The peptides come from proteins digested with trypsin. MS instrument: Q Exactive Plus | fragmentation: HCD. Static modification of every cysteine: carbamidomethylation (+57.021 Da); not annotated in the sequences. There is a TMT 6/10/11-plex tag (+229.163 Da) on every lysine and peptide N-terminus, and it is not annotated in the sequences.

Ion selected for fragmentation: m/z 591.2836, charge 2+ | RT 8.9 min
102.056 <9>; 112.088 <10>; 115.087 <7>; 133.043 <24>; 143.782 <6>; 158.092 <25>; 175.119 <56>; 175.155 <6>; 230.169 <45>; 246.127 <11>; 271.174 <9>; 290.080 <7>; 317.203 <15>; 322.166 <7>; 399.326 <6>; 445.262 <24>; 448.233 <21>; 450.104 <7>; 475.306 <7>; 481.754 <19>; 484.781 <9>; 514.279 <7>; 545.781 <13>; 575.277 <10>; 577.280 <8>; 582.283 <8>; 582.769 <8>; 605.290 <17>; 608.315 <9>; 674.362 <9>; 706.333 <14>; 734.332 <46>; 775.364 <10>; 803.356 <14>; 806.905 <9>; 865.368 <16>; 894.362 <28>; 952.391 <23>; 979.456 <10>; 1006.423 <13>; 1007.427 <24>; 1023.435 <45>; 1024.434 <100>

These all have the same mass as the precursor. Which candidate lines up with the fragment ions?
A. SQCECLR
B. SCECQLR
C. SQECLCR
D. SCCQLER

A, namely SQCECLR. Count the b and y ions that match: 9 for A, 4 for B, 6 for C and 3 for D.

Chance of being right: 0.99
Interpreted peaks:
mz,ion
102.06,imm. E
112.09,imm. R-17
133.04,imm. C(cam)
158.09,y1-17
175.12,y1
230.17,intact tag
271.17,y2-17
317.20,b1
445.26,b2
448.23,y3
577.28,y4
582.28,precursor-18^2
582.77,precursor-17^2
605.29,b3
734.33,b4
865.37,y6
894.36,b5